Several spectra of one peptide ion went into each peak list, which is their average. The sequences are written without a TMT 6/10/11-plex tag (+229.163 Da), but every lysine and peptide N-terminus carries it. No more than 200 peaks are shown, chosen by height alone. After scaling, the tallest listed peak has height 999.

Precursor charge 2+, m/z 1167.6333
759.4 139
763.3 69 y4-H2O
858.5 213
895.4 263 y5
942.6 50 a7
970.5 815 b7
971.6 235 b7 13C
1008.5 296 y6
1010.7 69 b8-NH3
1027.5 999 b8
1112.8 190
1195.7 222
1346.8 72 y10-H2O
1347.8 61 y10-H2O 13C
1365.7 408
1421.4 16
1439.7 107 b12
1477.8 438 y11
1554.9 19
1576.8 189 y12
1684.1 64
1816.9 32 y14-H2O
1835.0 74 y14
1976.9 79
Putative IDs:
  NGVEEVLGLGELNEFEK: 90%
Modifications: only the fixed ones; Formula: C98[13C]8H170N22[15N]2O34; Calculated mass: 2333.2520 Da; Bonds covered: 7 of 16; Stretches of unproven order: N1-V3, L9-E11, N13-K17

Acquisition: Sample origin: Zea mays. Fragmented by CID. Fragment m/z values are accurate only to about 0.5.